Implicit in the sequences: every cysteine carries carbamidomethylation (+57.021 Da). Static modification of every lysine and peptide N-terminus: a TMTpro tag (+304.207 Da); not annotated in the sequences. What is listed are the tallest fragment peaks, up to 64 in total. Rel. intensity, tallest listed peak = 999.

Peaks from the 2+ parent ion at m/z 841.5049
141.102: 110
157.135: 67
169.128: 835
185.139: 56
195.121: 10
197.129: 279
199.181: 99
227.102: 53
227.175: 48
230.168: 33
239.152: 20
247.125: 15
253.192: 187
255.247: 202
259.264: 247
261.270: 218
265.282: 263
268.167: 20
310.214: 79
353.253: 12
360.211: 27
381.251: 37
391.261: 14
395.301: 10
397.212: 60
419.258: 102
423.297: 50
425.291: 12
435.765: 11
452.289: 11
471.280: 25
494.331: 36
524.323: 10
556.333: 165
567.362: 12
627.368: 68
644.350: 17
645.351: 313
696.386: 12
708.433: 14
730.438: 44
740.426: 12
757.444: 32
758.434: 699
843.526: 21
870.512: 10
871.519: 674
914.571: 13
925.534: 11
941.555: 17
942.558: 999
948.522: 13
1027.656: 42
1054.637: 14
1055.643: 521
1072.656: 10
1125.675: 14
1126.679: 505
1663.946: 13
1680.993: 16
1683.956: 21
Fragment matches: y2 +LD (247.13), y3 +L (360.21), y5 +PV (556.33), y6 +A (627.37), b1 +N (419.26), b3 +PE (645.35), b4 +I (758.43), b5 +L (871.52), b6 +A (942.56), b7 +I (1055.64), b8 +A (1126.68), b4-18 (740.43), b6-17 (925.53), a1 (391.26), a4 (730.44), a5 (843.53), int(PV) (197.13), int(IL-28) (199.18), int(PE) (227.10), int(IL) (227.18), int(APV) (268.17), int(PVL) (310.21), int(IAPV) (381.25), int(PVLL) (423.30)
Sequences that fit:
1. NPEILAIAPVLLD (very strong)
Formula: C72[13C]7H133N15[15N]2O22
Theoretical neutral mass: 1680.9987 Da
Mass error: -2.0 ppm
Matched intensity: 64%
Backbone bonds with an ion: 9 of 12
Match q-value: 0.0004
Measured neutral mass: 1680.995 Da

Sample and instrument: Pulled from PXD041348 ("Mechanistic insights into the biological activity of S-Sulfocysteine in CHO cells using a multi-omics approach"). Origin (species): Cricetulus griseus. Recorded for this sample: run type: fraction series; strain: CHO-K1 GS; material: cells; extract: tryptic peptides, high pH reversed-phase fraction; fraction: fraction 3. Peptides were produced with trypsin as the protease. These spectra were measured on timsTOF Pro.